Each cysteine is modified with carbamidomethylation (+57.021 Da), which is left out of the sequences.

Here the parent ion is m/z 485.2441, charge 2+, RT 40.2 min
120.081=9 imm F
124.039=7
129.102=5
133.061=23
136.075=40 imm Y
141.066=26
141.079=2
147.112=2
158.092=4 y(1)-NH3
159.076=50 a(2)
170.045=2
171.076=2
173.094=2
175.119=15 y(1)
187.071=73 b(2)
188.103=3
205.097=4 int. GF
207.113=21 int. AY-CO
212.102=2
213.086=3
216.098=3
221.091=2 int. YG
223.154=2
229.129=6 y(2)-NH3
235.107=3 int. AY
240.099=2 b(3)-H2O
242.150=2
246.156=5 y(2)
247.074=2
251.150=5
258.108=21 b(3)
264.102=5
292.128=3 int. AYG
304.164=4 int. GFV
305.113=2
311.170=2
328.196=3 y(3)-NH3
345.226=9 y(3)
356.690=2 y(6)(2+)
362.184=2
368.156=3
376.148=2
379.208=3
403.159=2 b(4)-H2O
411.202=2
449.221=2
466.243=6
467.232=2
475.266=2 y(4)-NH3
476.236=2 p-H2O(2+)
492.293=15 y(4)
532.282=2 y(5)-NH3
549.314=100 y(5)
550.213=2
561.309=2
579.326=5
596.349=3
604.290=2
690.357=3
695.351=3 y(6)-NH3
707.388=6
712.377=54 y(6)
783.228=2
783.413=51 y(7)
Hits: {"GEAYGFVAR": "very strong"}
Elemental formula: C44H64N12O13
Backbone bonds with an ion: 7 of 8
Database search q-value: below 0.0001
Protein match: von Willebrand factor (VWF, P04275)
Residues: 131-139
Species: Homo sapiens
Measured neutral mass: 968.474 Da
Order taken from the database: G1-E2

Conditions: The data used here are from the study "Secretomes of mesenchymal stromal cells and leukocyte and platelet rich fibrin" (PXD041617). The sample is from Homo sapiens. Sample details: material: L-PRF conditioned medium; extract: conditioned medium, 3 kDa ultrafiltration. For digestion, trypsin was used. Instrument used: LTQ Orbitrap Elite. Fragmentation used: HCD.